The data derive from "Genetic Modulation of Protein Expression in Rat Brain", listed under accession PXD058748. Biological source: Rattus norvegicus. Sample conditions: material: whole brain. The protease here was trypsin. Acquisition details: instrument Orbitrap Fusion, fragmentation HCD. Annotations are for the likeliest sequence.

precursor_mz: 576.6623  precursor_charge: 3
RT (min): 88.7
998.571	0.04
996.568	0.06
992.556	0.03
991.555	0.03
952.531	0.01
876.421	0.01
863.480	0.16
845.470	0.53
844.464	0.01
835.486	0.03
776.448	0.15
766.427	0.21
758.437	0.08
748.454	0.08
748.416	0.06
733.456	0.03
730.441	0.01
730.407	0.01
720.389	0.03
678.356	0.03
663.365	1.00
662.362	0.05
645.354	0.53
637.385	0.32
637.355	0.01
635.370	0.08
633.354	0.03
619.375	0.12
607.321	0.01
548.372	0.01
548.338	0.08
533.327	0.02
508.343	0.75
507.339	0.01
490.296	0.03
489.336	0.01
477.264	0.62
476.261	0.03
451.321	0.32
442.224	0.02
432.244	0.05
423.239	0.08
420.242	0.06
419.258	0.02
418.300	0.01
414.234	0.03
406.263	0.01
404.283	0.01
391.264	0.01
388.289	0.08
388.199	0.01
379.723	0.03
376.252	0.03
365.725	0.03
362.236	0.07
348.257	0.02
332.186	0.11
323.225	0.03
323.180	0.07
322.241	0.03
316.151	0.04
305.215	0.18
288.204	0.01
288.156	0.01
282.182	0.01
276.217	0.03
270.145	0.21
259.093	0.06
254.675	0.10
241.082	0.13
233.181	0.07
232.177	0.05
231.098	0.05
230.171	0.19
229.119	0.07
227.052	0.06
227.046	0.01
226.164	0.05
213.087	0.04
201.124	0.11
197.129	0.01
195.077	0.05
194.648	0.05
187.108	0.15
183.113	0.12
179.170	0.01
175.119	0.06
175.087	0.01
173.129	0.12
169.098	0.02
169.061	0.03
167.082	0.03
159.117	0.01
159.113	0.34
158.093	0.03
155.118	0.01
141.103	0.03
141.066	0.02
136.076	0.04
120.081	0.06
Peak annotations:
  159.113 internal-VS-CO
  169.098 internal-VS-H2O
  173.129 internal-SI-CO
  183.113 internal-SI-H2O
  187.108 internal-VS
  201.124 internal-SI
  226.164 y1^2+
  229.119 internal-VE
  231.098 internal-EE-CO
  241.082 internal-EE-H2O
  254.675 y2^2+
  259.093 internal-EE
  270.145 internal-SIS-H2O
  288.156 internal-SIS
  305.215 cleaved tag
  316.151 internal-SVE
  362.236 b1
  451.321 y1
  477.264 b2
  508.343 y2
  548.338 a3
  619.375 y3-H2O
  635.370 a4
  637.385 y3
  645.354 b4-H2O
  663.365 b4
  748.416 y4-H2O
  748.454 a5
  758.437 b5-H2O
  766.427 y4
  776.448 b5
  835.486 a6
  845.470 b6-H2O
  863.480 b6
  952.531 y6
Peptide: (+304.21)-GDVSISVEEGK(+304.21), probability 0.99
Calculated monoisotopic mass: 1726.9598 Da
Bond coverage: 9 of 10
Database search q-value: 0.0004
Precursor neutral mass: 1726.965 Da